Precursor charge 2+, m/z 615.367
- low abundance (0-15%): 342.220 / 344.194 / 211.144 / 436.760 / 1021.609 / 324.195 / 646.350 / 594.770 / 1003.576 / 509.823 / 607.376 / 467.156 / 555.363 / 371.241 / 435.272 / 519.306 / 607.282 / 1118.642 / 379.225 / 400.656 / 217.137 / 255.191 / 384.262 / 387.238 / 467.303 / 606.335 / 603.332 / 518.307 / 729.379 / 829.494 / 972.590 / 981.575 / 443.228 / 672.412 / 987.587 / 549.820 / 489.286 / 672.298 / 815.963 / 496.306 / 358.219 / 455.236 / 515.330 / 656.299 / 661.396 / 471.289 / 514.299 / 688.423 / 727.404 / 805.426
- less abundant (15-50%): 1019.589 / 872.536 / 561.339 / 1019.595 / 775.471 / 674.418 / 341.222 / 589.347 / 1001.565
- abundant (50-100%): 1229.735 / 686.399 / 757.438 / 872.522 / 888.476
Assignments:
b2 211.144
y3-NH3 344.194
b3 358.219
y7-H2O++ 379.225
y8++ 436.760
int PFPT 443.228
y10-H2O++ 549.820
y5 561.339
y6 674.418
y7 775.471
y8 872.522
y9-H2O 1001.565
y9 1019.589
p 1229.735
Putative peptide: LPFPTITVVSR (99%)
Mods: none
Elemental formula: C58H96N14O15
Backbone bonds with an ion: 5 of 10
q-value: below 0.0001
Organism: Brucella abortus
Residues the ladder does not order: L1-P2, T7-R11
Likely also present: NLLMAPAFVPR, 2+, precursor 614.85. Ions: b3 341.222, y3 371.241, y4 518.307, y5 589.347, y6 686.399, y7 757.438, y8 888.476

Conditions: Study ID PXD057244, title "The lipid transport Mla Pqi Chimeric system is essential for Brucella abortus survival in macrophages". The sample under study is from Brucella abortus. Recorded for this sample: material: cell lysate; extract: Strep-tag affinity pull-down of MpcA (MagStrep XT beads). Digestion was done with trypsin. Which instrument? timsTOF Pro.